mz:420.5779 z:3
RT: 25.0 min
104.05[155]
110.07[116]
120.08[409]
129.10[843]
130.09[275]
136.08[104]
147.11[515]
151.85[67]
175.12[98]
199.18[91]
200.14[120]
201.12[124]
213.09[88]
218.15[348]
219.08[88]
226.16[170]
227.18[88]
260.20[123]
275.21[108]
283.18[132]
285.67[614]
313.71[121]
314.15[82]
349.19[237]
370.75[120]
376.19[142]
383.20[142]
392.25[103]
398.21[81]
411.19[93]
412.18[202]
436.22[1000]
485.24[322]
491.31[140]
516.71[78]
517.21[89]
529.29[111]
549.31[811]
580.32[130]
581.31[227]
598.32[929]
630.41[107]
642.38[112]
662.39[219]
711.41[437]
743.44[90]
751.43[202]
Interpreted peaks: 104.05 [imm(M)], 129.10 [y1-H2O], 130.09 [y1-NH3], 147.11 [y1], 199.18 [internal LL-CO], 200.14 [y2-H2O], 201.12 [y2-NH3], 218.15 [y2], 219.08 [internal SM], 226.16 [internal PK], 227.18 [internal LL], 283.18 [b3], 349.19 [y3], 398.21 [b4], 436.22 [y4], 485.24 [b5], 549.31 [y5], 580.32 [b6-H2O], 598.32 [b6], 662.39 [y6], 711.41 [b7]
Matches: {"GPKDSLLISMAK": 0.90}
Elemental formula: C55H98N14O17S
Mass error: +13.0 ppm
Backbone bonds with an ion: 9 of 11
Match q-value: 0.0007
From protein: Methyl-accepting chemotaxis protein (C3Y92_00965, A0A4P6HHR0)
Residues: 289-300
Order taken from the database: G1-K3

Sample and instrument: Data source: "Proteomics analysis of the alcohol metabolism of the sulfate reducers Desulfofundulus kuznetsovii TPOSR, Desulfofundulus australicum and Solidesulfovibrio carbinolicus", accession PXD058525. The sample: material: cells; genotype: wild type; treatment: electron donor: methanol; dose: 20 mM; medium: sulfate basal medium with cobalt and vitamin B12; time: mid-exponential phase. The protease here was trypsin. The measurements used Orbitrap Exploris 480 as the mass spectrometer and HCD for fragmentation.